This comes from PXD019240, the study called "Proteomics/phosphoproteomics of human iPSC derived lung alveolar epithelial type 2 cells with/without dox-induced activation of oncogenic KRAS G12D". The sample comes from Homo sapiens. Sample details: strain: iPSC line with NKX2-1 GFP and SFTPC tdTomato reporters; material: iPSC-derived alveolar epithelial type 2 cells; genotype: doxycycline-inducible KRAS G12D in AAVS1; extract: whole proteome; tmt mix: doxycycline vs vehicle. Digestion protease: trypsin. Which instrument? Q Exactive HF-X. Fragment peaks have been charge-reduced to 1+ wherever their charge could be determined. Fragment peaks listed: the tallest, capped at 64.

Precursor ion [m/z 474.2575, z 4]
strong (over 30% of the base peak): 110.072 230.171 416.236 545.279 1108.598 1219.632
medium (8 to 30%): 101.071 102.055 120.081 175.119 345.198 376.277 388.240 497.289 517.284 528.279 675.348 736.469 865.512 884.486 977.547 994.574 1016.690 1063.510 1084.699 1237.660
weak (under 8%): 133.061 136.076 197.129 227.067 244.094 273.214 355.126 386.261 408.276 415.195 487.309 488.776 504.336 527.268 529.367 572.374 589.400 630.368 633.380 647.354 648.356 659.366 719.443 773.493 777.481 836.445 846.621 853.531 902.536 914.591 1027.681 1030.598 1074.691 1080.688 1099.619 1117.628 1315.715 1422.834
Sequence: [TMT6plex]-DAELQDQEFGK[TMT6plex]R
Probability: 0.99
Elemental formula: C76[13C]8H134N20[15N]2O27
Calculated mass: 1892.9998 Da
Precursor mass error: +0.6 ppm
Explained intensity: 58%
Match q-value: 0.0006
From protein: 182 kDa tankyrase-1-binding protein (TNKS1BP1, Q9C0C2)
Residues: 859-870
Species: Homo sapiens
Neutral mass: 1893.001 Da
Matched peaks: b3+ = 545.279, b2+ = 416.236, y7+ = 1108.598, cleaved tag = 230.171, y8-NH3+ = 1219.632, b1+ = 345.198, y11+++ = 517.284, y4+ = 736.469, imm(F) = 120.081, y1+ = 175.119, imm(E) = 102.055, a2+ = 388.240, y6++ = 497.289, imm(Q) = 101.071, y5+ = 865.512, y3-NH3+ = 572.374, y6-NH3++ = 488.776, y3+ = 589.400, internal QD = 244.094, y4-NH3+ = 719.443, b3-H2O+ = 527.268